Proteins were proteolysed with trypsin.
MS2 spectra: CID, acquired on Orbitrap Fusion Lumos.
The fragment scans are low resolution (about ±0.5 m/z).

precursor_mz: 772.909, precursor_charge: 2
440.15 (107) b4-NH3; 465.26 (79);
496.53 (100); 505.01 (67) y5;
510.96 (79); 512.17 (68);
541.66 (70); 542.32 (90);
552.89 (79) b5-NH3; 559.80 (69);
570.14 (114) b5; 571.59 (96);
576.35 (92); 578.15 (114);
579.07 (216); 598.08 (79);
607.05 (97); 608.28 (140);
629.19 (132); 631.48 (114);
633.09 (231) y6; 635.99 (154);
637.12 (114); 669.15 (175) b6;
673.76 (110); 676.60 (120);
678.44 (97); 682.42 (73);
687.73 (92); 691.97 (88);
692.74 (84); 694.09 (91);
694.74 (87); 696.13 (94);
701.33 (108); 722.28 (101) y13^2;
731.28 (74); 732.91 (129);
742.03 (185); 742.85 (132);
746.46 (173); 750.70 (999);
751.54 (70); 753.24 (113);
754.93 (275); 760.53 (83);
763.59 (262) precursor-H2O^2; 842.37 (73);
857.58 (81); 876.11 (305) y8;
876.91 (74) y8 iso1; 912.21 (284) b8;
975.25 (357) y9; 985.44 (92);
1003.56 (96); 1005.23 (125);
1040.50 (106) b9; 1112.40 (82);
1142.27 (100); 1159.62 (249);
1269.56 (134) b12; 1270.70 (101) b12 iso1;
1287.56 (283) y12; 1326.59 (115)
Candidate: TRQAIVNEQAGTTR [very strong, 99%]
Modified residues: none; Chemical formula: C62H109N23O23; Monoisotopic mass: 1543.8067 Da; Matched intensity: 31%